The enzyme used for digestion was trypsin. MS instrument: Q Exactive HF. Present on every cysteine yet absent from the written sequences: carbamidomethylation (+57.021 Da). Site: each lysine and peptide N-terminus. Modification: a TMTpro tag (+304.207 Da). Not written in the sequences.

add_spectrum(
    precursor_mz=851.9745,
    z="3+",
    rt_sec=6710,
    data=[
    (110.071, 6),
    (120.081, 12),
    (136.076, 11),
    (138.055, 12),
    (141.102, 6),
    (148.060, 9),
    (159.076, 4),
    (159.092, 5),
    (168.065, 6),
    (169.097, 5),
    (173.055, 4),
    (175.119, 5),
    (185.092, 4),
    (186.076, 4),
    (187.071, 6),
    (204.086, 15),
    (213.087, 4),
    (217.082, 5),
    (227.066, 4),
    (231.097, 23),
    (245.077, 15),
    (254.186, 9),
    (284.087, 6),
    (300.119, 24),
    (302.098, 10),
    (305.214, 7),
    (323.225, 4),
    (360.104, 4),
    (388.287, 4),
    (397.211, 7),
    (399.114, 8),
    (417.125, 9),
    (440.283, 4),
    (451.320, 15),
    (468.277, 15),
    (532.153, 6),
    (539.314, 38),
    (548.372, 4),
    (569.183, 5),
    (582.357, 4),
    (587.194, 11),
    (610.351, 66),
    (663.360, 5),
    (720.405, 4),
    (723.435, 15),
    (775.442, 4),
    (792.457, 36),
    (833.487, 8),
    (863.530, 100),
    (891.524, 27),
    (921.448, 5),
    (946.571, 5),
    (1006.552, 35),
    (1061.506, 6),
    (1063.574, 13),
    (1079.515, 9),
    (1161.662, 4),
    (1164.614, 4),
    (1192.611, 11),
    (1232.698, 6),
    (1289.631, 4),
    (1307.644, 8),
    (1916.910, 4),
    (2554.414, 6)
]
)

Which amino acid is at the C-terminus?
Glutamate (E)

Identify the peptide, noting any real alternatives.
YAALS[Phospho]VDGEDEDEGDDCT[Phospho]E, 99%

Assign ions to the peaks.
148.060: y1 +E
468.277: b1 +Y
539.314: b2 +A
610.351: b3 +A
723.435: b4 +L
231.097: y2-98
792.457: b5-98
891.524: b6-98
1006.552: b7-98
1063.574: b8-98
1192.611: b9-98
1307.644: b10-98
440.283: a1
582.357: a3
159.076: internal GE-28
173.055: internal DG
187.071: internal GE
217.082: internal ED-28
227.066: internal ED-18
245.077: internal ED
284.087: internal DGE-18
302.098: internal DGE
360.104: internal DED
417.125: internal DGED
136.076: immonium Y
305.214: whole tag

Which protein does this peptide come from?
Eukaryotic translation initiation factor 4B (Eif4b, Q5RKG9), residues 593 to 611.